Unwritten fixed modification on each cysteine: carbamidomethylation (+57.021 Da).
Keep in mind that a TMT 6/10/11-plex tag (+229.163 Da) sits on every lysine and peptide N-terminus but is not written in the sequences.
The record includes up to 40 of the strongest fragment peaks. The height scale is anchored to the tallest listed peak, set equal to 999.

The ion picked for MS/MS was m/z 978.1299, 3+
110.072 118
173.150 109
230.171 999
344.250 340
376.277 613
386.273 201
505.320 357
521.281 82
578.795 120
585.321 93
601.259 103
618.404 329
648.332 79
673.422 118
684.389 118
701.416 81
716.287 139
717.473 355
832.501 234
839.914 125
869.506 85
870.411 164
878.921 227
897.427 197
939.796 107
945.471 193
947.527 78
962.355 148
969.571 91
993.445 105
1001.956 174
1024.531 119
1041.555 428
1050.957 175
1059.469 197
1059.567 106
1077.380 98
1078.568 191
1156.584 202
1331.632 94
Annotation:
376.277 → y1 +K
505.320 → y2 +E
618.404 → y3 +L
717.473 → y4 +V
832.501 → y5 +D
947.527 → y6 +D
1078.568 → y7 +M
839.914 → y12++
897.427 → y13++ +D
386.273 → b1 +R
701.416 → b4 +ESV
585.321 → b3-NH3
684.389 → b4-NH3
869.506 → b6-H3PO4
1041.555 → b8-H3PO4
521.281 → b8-H3PO4++
1156.584 → b9-H3PO4
578.795 → b9-H3PO4++
878.921 → b14-H3PO4++
1001.956 → b16-H3PO4++
1059.469 → b17-H3PO4++
673.422 → a4
945.471 → precursor-H3PO4+++
230.171 → whole tag
Shortlist:
#1 RESVVS(+79.97)GDDRAEEDMDDVLEK: firm
Modifications: phosphorylation on S6 | Formula: C111[13C]8H197N30[15N]2O49PS | Precursor mass error: +3.5 ppm | From protein: Microtubule-associated protein 1B (Map1b, P14873) | Protein positions: 987-1007 | Protein's organism: Mus musculus | Neutral mass: 2931.368 Da

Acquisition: Sample species: Mus musculus. Conditions of this sample: strain: C57BL/6J; material: pancreatic islets.